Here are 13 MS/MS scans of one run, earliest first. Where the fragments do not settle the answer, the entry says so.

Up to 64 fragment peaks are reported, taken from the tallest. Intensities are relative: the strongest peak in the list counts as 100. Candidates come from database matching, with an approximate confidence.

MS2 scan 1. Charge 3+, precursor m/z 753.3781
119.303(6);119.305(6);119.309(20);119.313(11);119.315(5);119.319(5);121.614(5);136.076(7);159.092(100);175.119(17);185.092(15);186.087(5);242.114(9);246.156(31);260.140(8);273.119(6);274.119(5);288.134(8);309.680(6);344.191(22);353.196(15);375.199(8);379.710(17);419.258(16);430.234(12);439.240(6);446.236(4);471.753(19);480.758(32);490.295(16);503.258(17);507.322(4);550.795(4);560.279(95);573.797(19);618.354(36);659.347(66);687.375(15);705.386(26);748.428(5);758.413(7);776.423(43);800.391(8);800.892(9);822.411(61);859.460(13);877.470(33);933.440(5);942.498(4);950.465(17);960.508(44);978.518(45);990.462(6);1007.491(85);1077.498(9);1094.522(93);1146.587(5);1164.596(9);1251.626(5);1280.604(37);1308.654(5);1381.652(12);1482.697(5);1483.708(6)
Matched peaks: 175.119: y1 +R, 246.156: y2 +A, 375.199: y3 +E, 446.236: y4 +A, 503.258: y5 +G, 560.279: y6 +G, 659.347: y7 +V, 822.411: y8 +Y, 950.465: y9 +Q, 1007.491: y10 +G, 1094.522: y11 +S, 1280.604: y12 +W, 1381.652: y13 +T, 1482.697: y14 +T, 419.258: b1 +(+304.21)-N, 490.295: b2 +A, 618.354: b3 +Q, 705.386: b4 +S, 776.423: b5 +A, 877.470: b6 +T, 978.518: b7 +T, 1164.596: b8 +W, 1251.626: b9 +S, 1308.654: b10 +G, 933.440: y9-NH3, 990.462: y10-NH3, 1077.498: y11-NH3, 687.375: b4-H2O, 758.413: b5-H2O, 859.460: b6-H2O, 960.508: b7-H2O, 1146.587: b8-H2O, 748.428: a5, 186.087: int. GQ, 260.140: int. TW-CO, 273.119: int. SGQ, 274.119: int. WS, 288.134: int. TW, 136.076: Y immonium, 159.092: W immonium, 1483.708: y14+i
What it could be:
  (+304.21)-NAQSATTWSGQYVGGAEAR [likely, 75%]

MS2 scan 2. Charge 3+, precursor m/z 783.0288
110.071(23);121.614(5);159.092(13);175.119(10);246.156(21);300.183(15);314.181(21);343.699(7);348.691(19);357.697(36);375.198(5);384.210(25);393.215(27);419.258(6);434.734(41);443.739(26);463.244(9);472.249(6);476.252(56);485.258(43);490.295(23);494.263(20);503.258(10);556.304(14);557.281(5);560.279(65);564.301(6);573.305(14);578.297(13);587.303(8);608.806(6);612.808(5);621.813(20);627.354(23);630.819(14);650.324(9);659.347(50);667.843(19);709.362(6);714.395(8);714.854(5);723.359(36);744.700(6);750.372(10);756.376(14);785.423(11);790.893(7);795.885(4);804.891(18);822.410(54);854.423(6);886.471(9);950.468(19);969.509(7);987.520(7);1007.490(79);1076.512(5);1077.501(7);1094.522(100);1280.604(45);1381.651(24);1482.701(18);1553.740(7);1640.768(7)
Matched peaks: 175.119: y1 +R, 246.156: y2 +A, 375.198: y3 +E, 503.258: y5 +GA, 560.279: y6 +G, 659.347: y7 +V, 822.410: y8 +Y, 950.468: y9 +Q, 1007.490: y10 +G, 1094.522: y11 +S, 1280.604: y12 +W, 1381.651: y13 +T, 1482.701: y14 +T, 1553.740: y15 +A, 419.258: b1 +(+304.21)-N, 490.295: b2 +A, 627.354: b3 +H, 314.181: b3^2, 1076.512: y11-H2O, 1077.501: y11-NH3, 348.691: b4-H3PO4^2, 384.210: b5-H3PO4^2, 434.734: b6-H3PO4^2, 969.509: b7-H3PO4, 485.258: b7-H3PO4^2, 578.297: b8-H3PO4^2, 621.813: b9-H3PO4^2, 650.324: b10-H3PO4^2, 795.885: b12-H3PO4^2, 750.372: parent-H3PO4^3, 110.071: H immonium, 159.092: W immonium
What it could be:
  (+304.21)-NAHS(+79.97)ATTWSGQYVGGAEAR [toss-up, 50%]
  (+304.21)-NAHSAT(+79.97)TWSGQYVGGAEAR [long shot, 30%]
  (+304.21)-NAHSATT(+79.97)WSGQYVGGAEAR [long shot, 20%]

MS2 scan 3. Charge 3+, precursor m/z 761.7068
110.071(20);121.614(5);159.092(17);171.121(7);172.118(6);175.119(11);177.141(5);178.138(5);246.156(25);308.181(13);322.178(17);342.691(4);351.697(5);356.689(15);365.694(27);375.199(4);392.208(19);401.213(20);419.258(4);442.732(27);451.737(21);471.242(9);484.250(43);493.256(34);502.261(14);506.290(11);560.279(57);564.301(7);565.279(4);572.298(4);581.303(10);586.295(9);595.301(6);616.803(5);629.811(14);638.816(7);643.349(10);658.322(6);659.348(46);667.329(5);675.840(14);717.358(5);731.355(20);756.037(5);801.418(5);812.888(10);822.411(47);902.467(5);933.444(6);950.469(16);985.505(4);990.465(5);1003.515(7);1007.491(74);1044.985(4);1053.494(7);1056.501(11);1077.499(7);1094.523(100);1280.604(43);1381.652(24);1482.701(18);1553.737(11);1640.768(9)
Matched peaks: 175.119: y1 +R, 246.156: y2 +A, 375.199: y3 +E, 560.279: y6 +GGA, 659.348: y7 +V, 822.411: y8 +Y, 950.469: y9 +Q, 1007.491: y10 +G, 1094.523: y11 +S, 1280.604: y12 +W, 1381.652: y13 +T, 1482.701: y14 +T, 1553.737: y15 +A, 1640.768: y16 +S, 419.258: b1 +(+304.21)-N, 643.349: b3 +AH(+15.99), 322.178: b3^2, 365.694: b4^2 +S, 801.418: b5 +A, 401.213: b5^2, 902.467: b6 +T, 451.737: b6^2, 1003.515: b7 +T, 502.261: b7^2, 595.301: b8^2 +W, 638.816: b9^2 +S, 667.329: b10^2 +G, 731.355: b11^2 +Q, 812.888: b12^2 +Y, 933.444: y9-NH3, 990.465: y10-NH3, 1077.499: y11-NH3, 356.689: b4-H2O^2, 392.208: b5-H2O^2, 442.732: b6-H2O^2, 985.505: b7-H2O, 493.256: b7-H2O^2, 586.295: b8-H2O^2, 629.811: b9-H2O^2, 658.322: b10-H2O^2, 756.037: parent-NH3^3, 110.071: H immonium, 159.092: W immonium
What it could be:
  (+304.21)-NAH(+15.99)SATTWSGQYVGGAEAR [long shot, 35%]

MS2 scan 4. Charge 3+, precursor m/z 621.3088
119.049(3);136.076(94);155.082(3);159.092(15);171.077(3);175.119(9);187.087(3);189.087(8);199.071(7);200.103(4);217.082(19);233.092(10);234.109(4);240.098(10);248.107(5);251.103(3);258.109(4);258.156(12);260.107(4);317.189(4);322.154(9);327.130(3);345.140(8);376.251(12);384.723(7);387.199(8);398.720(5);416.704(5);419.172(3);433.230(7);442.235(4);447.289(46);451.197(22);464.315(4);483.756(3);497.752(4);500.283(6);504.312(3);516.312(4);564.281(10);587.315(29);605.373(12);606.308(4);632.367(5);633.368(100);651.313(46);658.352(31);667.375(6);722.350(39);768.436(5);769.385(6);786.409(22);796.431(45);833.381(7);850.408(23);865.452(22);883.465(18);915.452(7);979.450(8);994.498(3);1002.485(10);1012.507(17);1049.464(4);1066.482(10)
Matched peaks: 175.119: y1 +R, 322.154: y2 +M(+15.99), 451.197: y3 +E, 564.281: y4 +I, 651.313: y5 +S, 722.350: y6 +A, 850.408: y7 +Q, 979.450: y8 +E, 1066.482: y9 +S, 376.251: b1 +(+304.21)-A, 447.289: b2 +A, 633.368: b3 +W, 796.431: b4 +Y, 883.465: b5 +S, 1012.507: b6 +E, 258.156: y2-CH4SO, 387.199: y3-CH4SO, 500.283: y4-CH4SO, 587.315: y5-CH4SO, 658.352: y6-CH4SO, 786.409: y7-CH4SO, 833.381: y7-NH3, 416.704: y7-H2O^2, 915.452: y8-CH4SO, 1002.485: y9-CH4SO, 1049.464: y9-NH3, 865.452: b5-H2O, 994.498: b6-H2O, 605.373: a3, 768.436: a4, 189.087: int. SE-CO, 199.071: int. SE-H2O, 200.103: int. QA, 217.082: int. SE, 233.092: int. YS-H2O, 240.098: int. EQ-H2O, 251.103: int. YS, 258.109: int. EQ, 327.130: int. SEQ-H2O, 345.140: int. SEQ, 136.076: Y immonium, 159.092: W immonium
What it could be:
  (+304.21)-AAWYSEQASIEM(+15.99)R [near certain, 99%]
Chemical formula: C75[13C]7H125N19[15N]2O26S

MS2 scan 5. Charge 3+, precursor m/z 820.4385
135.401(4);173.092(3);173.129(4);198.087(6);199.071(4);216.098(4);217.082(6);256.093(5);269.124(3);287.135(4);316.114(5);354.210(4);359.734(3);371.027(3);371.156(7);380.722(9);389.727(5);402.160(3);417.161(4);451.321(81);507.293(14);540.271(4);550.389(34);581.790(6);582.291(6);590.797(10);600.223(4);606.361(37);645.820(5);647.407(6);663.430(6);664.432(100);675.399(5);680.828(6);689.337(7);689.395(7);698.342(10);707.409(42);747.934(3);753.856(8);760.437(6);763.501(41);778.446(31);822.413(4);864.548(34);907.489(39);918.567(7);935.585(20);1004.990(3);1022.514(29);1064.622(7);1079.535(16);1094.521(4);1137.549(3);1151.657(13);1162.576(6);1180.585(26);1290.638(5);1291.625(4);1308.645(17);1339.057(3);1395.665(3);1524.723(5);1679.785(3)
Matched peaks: 451.321: y1 +K(+304.21), 550.389: y2 +V, 664.432: y3 +N, 763.501: y4 +V, 864.548: y5 +T, 935.585: y6 +A, 1064.622: y7 +E, 1151.657: y8 +S, 507.293: b2 +(+304.21)-CV, 606.361: b3 +V, 707.409: b4 +T, 778.446: b5 +A, 907.489: b6 +E, 1022.514: b7 +D, 1079.535: b8 +G, 1180.585: b9 +T, 1308.645: b10 +Q, 1395.665: b11 +S, 1524.723: b12 +E, 647.407: y3-NH3, 918.567: y6-NH3, 689.395: b4-H2O, 760.437: b5-H2O, 1162.576: b9-H2O, 1290.638: b10-H2O, 1291.625: b10-NH3, 1679.785: b14-NH3, 173.092: int. TA, 198.087: int. QS-H2O, 199.071: int. SE-H2O, 216.098: int. QS, 217.082: int. SE, 269.124: int. GTQ-H2O, 287.135: int. GTQ, 316.114: int. AED, 402.160: int. DGTQ, 417.161: int. TAED
What it could be:
  (+304.21)-CVVTAEDGTQSEATVNVK(+304.21) [near certain, 99%]
Chemical formula: C91[13C]14H177N23[15N]4O37S

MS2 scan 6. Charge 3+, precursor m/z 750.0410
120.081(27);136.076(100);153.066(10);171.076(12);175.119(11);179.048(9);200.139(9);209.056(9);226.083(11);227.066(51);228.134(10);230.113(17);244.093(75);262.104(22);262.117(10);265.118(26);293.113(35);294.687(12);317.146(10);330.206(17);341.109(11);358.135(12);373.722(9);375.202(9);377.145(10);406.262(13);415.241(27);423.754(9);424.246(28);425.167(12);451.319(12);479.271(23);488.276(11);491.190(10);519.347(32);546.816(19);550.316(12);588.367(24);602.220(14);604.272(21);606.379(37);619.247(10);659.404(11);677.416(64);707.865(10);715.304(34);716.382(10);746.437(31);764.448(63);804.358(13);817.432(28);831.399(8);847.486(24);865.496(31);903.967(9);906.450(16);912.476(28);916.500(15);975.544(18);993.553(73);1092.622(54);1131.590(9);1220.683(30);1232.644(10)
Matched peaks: 262.104: y2 +EN, 425.167: y3 +Y, 406.262: b1 +(+304.21)-T, 519.347: b2 +I, 606.379: b3 +S, 677.416: b4 +A, 764.448: b5 +S, 865.496: b6 +T, 993.553: b7 +Q, 1092.622: b8 +V, 1220.683: b9 +Q, 244.093: y2-H2O, 588.367: b3-H2O, 659.404: b4-H2O, 746.437: b5-H2O, 847.486: b6-H2O, 975.544: b7-H2O, 200.139: int. QV-CO, 228.134: int. QV, 230.113: int. TQ, 262.117: int. FN, 265.118: int. YE-CO, 293.113: int. YE, 317.146: int. STQ, 358.135: int. QGGD, 375.202: int. FNL, 377.145: int. DFN, 120.081: F immonium, 136.076: Y immonium
What it could be:
  (+304.21)-TISASTQVQGGDFNLYEN [near certain, 99%]
Chemical formula: C91[13C]7H151N23[15N]2O35

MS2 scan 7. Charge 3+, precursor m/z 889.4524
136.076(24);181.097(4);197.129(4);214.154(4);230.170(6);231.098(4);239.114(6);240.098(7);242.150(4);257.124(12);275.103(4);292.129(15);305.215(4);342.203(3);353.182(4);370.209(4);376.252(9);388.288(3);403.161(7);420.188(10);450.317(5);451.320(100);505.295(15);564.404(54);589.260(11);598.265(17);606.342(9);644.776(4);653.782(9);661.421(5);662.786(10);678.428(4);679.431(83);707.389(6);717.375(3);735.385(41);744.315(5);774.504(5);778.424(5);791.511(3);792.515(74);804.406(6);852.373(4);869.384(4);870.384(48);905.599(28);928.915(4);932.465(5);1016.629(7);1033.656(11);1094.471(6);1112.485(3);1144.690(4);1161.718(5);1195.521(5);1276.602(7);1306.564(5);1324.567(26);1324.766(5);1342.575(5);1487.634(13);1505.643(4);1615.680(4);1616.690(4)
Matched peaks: 451.320: y1 +K(+304.21), 564.404: y2 +I, 679.431: y3 +N(+0.98), 792.515: y4 +L, 905.599: y5 +L, 376.252: b1 +(+304.21)-A, 505.295: b2 +E, 606.342: b3 +T, 661.421: y3-H2O, 774.504: y4-H2O, 735.385: y9-NH3^2, 717.375: b4-NH3, 231.098: int. ET, 342.203: int. LLN(+0.98), 136.076: Y immonium, 305.215: whole tag
What it could be:
  (+304.21)-AETQC(+57.02)QSAEYEC(+57.02)LLN(+0.98)IK(+304.21) [toss-up, 50%]

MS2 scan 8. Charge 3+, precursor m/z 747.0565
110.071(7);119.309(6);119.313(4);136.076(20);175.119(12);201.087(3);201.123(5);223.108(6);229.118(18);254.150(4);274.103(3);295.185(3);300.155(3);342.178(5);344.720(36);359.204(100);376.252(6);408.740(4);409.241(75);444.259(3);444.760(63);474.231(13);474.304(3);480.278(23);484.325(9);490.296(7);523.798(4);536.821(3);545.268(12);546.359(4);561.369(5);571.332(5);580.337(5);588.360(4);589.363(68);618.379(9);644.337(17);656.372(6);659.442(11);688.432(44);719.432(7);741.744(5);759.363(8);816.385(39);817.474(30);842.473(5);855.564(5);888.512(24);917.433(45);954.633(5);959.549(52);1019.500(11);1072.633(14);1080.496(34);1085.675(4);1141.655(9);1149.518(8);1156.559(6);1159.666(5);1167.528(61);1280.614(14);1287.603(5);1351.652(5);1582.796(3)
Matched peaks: 175.119: y1 +R, 359.204: y3 +PS, 474.231: y4 +D, 545.268: y5 +A, 644.337: y6 +V, 759.363: y7 +D, 816.385: y8 +G, 917.433: y9 +T, 1080.496: y10 +Y, 1167.528: y11 +S, 1280.614: y12 +I, 1351.652: y13 +A, 376.252: b1 +(+304.21)-A, 490.296: b3 +GG, 589.363: b4 +V, 688.432: b5 +V, 817.474: b6 +E, 888.512: b7 +A, 959.549: b8 +A, 1072.633: b9 +I, 1159.666: b10 +S, 342.178: y3-NH3, 1149.518: y11-H2O, 1141.655: b10-H2O, 561.369: a4, 201.087: int. EA, 201.123: int. IS, 229.118: int. VE, 274.103: int. TGD, 300.155: int. VEA, 136.076: Y immonium
What it could be:
  (+304.21)-AGGVVEAAISYTGDVADPSR [near certain, 99%]
Chemical formula: C90[13C]7H156N24[15N]2O34

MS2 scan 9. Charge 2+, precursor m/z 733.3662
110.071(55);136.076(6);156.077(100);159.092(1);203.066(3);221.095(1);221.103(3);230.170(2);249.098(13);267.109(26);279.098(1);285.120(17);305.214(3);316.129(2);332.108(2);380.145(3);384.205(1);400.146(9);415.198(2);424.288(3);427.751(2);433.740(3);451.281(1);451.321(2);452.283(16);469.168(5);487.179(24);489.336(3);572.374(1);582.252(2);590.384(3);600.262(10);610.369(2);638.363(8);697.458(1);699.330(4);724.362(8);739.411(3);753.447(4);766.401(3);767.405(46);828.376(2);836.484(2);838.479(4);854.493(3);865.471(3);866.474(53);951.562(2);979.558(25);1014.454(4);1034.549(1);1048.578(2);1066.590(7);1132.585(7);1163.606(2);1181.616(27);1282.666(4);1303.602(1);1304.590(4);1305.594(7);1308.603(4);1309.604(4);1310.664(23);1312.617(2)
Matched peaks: 156.077: y1 +H, 285.120: y2 +E, 400.146: y3 +D, 487.179: y4 +S, 600.262: y5 +I, 699.330: y6 +V, 828.376: y7 +E, 1014.454: y8 +W, 452.283: b1 +(+304.21)-F, 638.363: b2 +W, 767.405: b3 +E, 866.474: b4 +V, 979.558: b5 +I, 1066.590: b6 +S, 1181.616: b7 +D, 1310.664: b8 +E, 267.109: y2-H2O, 469.168: y4-H2O, 582.252: y5-H2O, 1048.578: b6-H2O, 1163.606: b7-H2O, 424.288: a1, 610.369: a2, 739.411: a3, 838.479: a4, 951.562: a5, 1282.666: a8, 724.362: parent-H2O^2, 203.066: int. SD, 316.129: int. WE, 332.108: int. SDE, 415.198: int. WEV, 110.071: H immonium, 159.092: W immonium, 305.214: whole tag
What it could be:
  (+304.21)-FWEVISDEH [near certain, 99%]
Chemical formula: C62[13C]7H97N13[15N]2O20

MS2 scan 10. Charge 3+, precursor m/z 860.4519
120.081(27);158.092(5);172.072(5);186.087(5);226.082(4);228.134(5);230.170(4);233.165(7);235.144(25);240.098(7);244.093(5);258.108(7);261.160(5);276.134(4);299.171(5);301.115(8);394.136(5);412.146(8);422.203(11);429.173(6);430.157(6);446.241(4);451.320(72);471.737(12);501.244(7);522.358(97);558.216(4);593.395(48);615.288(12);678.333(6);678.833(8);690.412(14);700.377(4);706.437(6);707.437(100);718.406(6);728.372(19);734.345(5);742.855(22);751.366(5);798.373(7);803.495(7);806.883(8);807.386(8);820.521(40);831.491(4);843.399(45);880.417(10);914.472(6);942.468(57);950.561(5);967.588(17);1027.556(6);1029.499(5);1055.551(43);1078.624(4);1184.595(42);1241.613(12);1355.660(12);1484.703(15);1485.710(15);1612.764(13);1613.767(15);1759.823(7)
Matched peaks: 158.092: y1-NH3, 120.081: F immonium
What it could be:
  (+304.21)-GTYGSHGLEIVMLSFHGSRAR [long shot, 25%]
  (+304.21)-RISADFEVGDSMASEEVK(+304.21) via the M+1 peak [long shot, 25%]

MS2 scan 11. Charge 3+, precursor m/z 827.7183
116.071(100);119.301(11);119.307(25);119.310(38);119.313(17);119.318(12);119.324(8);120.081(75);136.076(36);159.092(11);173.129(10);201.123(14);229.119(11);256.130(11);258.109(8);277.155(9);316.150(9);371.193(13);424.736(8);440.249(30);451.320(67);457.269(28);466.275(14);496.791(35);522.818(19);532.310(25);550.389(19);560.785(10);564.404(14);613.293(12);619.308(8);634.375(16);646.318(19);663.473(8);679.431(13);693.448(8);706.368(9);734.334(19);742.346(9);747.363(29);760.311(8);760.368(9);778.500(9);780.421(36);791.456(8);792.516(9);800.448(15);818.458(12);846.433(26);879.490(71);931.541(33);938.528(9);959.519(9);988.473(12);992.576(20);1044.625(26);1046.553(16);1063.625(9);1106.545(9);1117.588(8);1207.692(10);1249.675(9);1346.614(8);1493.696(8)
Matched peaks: 780.421: b5, 879.490: b6 +V, 992.576: b7 +I, 1249.675: b10 +AAD, 258.109: int. AAD, 371.193: int. IAAD, 120.081: F immonium, 136.076: Y immonium
What it could be:
  (+304.21)-FDGGVVIAADM(+15.99)LGS(+79.97)YGS(+79.97)LAR via the M+2 peak [toss-up, 50%]
  (+304.21)-FDGGVVIAADM(+15.99)LGS(+79.97)Y(+79.97)GSLAR via the M+2 peak [long shot, 15%]
  (+304.21)-FDGGVVIAADM(+15.99)LGSY(+79.97)GS(+79.97)LAR via the M+2 peak [long shot, 15%]

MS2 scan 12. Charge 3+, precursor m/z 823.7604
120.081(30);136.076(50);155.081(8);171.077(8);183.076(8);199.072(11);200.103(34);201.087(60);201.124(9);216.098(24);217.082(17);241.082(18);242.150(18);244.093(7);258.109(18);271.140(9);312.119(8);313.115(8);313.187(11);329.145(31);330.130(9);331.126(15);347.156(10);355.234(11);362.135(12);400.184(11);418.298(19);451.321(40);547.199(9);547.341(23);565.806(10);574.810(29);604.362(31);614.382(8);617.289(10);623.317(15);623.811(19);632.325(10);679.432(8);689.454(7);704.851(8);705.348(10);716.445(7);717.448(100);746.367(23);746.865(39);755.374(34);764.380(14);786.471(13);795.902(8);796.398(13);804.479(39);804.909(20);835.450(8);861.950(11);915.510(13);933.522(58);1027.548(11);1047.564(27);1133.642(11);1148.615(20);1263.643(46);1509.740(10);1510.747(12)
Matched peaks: 347.156: y3 +QEA, 617.289: y6 +QAA, 418.298: b1 +(+304.21)-L, 547.341: b2 +E, 604.362: b3 +G, 717.448: b4 +L, 804.479: b5 +S, 933.522: b6 +E, 1047.564: b7 +N, 1148.615: b8 +T, 1263.643: b9 +D, 201.087: y2-H2O, 329.145: y3-H2O, 330.130: y3-NH3, 400.184: y4-H2O, 786.471: b5-H2O, 915.510: b6-H2O, 1509.740: b11-H2O, 689.454: a4, 199.072: int. SE-H2O, 200.103: int. QA, 201.124: int. LS, 216.098: int. NT, 217.082: int. SE, 242.150: int. LQ, 244.093: int. EN, 258.109: int. QE, 271.140: int. QAA, 313.115: int. SEN-H2O, 313.187: int. LQA, 331.126: int. SEN, 355.234: int. LLQ, 136.076: Y immonium, 1510.747: b11-H2O+i
What it could be:
  (+304.21)-LEGLSENTDYTVLLQAAQEA [near certain, 99%]
Chemical formula: C101[13C]7H174N24[15N]2O39

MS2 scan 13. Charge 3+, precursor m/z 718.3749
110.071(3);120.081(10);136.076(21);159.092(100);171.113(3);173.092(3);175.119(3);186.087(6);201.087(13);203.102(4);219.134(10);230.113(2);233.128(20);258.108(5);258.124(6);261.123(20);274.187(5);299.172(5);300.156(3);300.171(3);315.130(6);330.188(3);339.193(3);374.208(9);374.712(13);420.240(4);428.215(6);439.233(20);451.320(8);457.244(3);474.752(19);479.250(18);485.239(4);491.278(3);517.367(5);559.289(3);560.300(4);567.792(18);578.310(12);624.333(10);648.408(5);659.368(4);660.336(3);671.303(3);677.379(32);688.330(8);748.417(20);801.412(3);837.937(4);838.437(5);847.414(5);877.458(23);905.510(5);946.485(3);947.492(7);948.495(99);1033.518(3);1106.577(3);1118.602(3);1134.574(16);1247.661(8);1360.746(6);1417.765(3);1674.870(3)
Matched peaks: 219.134: y2 +LS, 479.250: y4 +PY, 420.240: b1 +(+304.21)-D, 491.278: b2 +A, 578.310: b3 +S, 677.379: b4 +V, 748.417: b5 +A, 877.458: b6 +E, 948.495: b7 +A, 1134.574: b8 +W, 1247.661: b9 +L, 1360.746: b10 +L, 1417.765: b11 +G, 1674.870: b13 +QE, 560.300: b3-H2O, 659.368: b4-H2O, 1106.577: a8, 171.113: int. VA, 173.092: int. AE-CO, 186.087: int. GQ, 201.087: int. AE, 230.113: int. QE-CO, 233.128: int. PY-CO, 258.108: int. QE, 258.124: int. AW, 261.123: int. PY, 299.172: int. LGQ, 300.156: int. VAE, 300.171: int. WL, 315.130: int. GQE, 374.208: int. PYL, 428.215: int. LGQE, 136.076: Y immonium, 159.092: W immonium
What it could be:
  (+304.21)-DASVAEAWLLGQEPYLS [near certain, 99%]
Chemical formula: C92[13C]7H150N20[15N]2O31

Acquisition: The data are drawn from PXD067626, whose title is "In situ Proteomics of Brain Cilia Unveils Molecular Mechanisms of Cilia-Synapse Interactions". The sample is from Mus musculus. Experimental condition: extract: streptavidin-enriched biotinylated proteins. Protein cleavage by trypsin. Acquired with HCD fragmentation.